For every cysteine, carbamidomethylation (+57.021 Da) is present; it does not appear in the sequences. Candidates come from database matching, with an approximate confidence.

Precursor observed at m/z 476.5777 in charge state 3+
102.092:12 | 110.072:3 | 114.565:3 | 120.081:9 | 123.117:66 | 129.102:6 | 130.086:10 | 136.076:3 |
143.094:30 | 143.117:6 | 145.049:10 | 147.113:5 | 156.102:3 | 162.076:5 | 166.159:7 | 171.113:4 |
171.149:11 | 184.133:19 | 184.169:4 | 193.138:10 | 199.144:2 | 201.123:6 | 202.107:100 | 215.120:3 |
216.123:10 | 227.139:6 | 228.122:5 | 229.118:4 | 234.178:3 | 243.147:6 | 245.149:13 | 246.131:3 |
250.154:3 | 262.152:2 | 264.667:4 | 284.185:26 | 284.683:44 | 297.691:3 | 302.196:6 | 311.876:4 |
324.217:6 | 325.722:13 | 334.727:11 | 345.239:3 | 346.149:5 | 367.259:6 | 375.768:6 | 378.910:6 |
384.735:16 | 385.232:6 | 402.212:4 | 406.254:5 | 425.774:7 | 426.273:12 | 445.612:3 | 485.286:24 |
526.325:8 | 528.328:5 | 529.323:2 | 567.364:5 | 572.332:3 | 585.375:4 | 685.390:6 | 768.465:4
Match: VVDLIAHMAKEDS
How sure: 0.60
Interpreted peaks: 110.072 (H immonium), 171.149 (a2), 199.144 (b2)

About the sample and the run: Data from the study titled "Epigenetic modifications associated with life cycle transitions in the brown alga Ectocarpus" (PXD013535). Derived from Ectocarpus siliculosus. The sample: strain: Ec32; material: histones from isolated nuclei; extract: acid-extracted histones, SDS-PAGE gel band, protease digest. The digesting enzyme was trypsin. Fragmentation was carried out by HCD, with Q Exactive HF-X as the instrument.